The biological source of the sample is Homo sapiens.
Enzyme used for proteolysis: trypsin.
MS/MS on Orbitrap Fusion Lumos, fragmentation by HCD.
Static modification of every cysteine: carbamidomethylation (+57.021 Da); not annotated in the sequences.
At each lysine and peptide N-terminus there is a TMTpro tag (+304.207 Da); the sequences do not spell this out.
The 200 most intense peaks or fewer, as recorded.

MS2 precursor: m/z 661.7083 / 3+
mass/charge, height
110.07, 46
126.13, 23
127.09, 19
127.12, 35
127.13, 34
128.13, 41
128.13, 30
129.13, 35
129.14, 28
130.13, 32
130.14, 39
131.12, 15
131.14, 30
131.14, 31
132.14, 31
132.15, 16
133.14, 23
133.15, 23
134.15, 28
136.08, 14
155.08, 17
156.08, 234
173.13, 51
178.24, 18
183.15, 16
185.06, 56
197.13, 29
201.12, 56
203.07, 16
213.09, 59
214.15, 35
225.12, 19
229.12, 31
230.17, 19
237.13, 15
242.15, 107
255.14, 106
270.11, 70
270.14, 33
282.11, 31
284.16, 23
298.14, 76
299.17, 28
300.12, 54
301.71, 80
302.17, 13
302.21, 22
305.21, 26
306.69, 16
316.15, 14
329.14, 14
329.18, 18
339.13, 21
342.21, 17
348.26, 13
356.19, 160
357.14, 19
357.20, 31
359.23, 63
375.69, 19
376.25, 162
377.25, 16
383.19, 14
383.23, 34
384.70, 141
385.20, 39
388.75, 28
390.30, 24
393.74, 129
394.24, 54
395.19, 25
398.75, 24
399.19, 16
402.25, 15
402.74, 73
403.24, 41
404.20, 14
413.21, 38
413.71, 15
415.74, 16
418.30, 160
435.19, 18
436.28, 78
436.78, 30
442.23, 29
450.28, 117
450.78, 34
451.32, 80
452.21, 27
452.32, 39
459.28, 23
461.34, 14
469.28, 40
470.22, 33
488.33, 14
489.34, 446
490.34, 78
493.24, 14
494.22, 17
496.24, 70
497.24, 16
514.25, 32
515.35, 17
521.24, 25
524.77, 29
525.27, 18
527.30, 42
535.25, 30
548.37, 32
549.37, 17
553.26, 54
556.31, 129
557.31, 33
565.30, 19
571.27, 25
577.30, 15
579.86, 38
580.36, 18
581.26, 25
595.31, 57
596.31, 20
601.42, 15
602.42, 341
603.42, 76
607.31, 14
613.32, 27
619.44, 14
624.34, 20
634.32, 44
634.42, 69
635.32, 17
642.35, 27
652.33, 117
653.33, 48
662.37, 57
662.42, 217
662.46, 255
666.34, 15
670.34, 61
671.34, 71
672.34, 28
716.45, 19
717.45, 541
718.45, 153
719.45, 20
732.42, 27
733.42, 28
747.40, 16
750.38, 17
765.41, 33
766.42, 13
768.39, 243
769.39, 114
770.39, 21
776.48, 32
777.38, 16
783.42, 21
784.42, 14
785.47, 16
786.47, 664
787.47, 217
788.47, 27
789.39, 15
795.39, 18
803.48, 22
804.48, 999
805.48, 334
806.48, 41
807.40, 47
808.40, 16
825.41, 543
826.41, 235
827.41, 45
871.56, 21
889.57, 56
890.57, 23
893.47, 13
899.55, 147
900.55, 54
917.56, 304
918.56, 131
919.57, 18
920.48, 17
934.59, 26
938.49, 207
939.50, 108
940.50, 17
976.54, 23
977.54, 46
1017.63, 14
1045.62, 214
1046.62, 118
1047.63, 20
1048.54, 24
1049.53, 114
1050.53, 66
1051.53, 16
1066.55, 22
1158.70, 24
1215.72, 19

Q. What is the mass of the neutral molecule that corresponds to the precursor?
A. That works out to 1982.103 Da: (m/z − 1.00728) × 3.

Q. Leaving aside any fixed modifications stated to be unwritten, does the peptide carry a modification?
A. No, none to report.

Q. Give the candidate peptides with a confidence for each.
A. ALLDSLQLGPDSLTVH - 99%

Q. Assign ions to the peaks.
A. 804.48 -> b5; 786.47 -> b5-H2O; 825.41 -> y8; 717.45 -> b4; 489.34 -> b2; 602.42 -> b3; 805.48 -> b5 isotope; 917.56 -> b6; 768.39 -> y7; 826.41 -> y8 isotope; 156.08 -> y1; 787.47 -> b5-H2O isotope; 1045.62 -> b7; 938.49 -> y9; 376.25 -> b1; 356.19 -> y3; 718.45 -> b4 isotope; 899.55 -> b6-H2O; 384.70 -> y7 2+; 918.56 -> b6 isotope; 556.31 -> y5; 1046.62 -> b7 isotope; 769.39 -> y7 isotope; 1049.53 -> y10-NH3; 939.50 -> y9 isotope; 242.15 -> internal LQ; 255.14 -> y2; 490.34 -> b2 isotope; 603.42 -> b3 isotope; 298.14 -> internal LDS-H2O; 671.34 -> y6; 270.11 -> internal GPD; 1050.53 -> y10-NH3 isotope; 213.09 -> internal PD; 185.06 -> internal DS-H2O; 889.57 -> a6; 201.12 -> internal SL; 900.55 -> b6-H2O isotope; 300.12 -> internal PDS; 173.13 -> internal SL-CO; 807.40 -> y8-H2O; 110.07 -> immonium H; 827.41 -> y8 2nd isotope; 806.48 -> b5 2nd isotope; 128.13 -> reporter; 469.28 -> y4; 130.14 -> reporter; 385.20 -> y7 2+ isotope; 413.21 -> y8 2+; 214.15 -> internal LQ-CO; 129.13 -> reporter; 127.12 -> reporter; 127.13 -> reporter; 557.31 -> y5 isotope; 130.13 -> reporter; 776.48 -> a5; 514.25 -> internal PDSLT; 357.20 -> y3 isotope; 132.14 -> reporter; 131.14 -> reporter; 282.11 -> internal PDS-H2O; 229.12 -> internal LD; 128.13 -> reporter; 131.14 -> reporter; 524.77 -> y10-H2O 2+; 129.14 -> reporter; 134.15 -> reporter; 672.34 -> y6 isotope; 299.17 -> internal QLG; 788.47 -> b5-H2O 2nd isotope; 613.32 -> internal PDSLTV; 305.21 -> tag ion; 1048.54 -> y10-H2O; 1158.70 -> b8; 126.13 -> reporter; 890.57 -> a6 isotope; 133.14 -> reporter; 284.16 -> internal SLT-H2O; 133.15 -> reporter; 1066.55 -> y10; 770.39 -> y7 2nd isotope; 719.45 -> b4 2nd isotope; 1047.63 -> b7 2nd isotope; 127.09 -> internal GP-CO; 1215.72 -> b9; 375.69 -> y7-H2O 2+; 357.14 -> internal GPDS; 919.57 -> b6 2nd isotope; 525.27 -> y10-H2O 2+ isotope; 329.18 -> internal SLQ; 750.38 -> y7-H2O; 940.50 -> y9 2nd isotope; 155.08 -> internal GP; 920.48 -> y9-H2O; 377.25 -> b1 isotope; 808.40 -> y8-H2O isotope; 203.07 -> internal DS; 132.15 -> reporter; 1051.53 -> y10-NH3 2nd isotope; 413.71 -> y8 2+ isotope; 237.13 -> y2-H2O; 1017.63 -> a7; 404.20 -> y8-H2O 2+; 461.34 -> a2; 383.19 -> internal LGPD; 316.15 -> internal LDS; 348.26 -> a1; 302.17 -> internal SLT

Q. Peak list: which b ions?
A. b1, b2, b3, b4, b5, b6, b7, b8 and b9.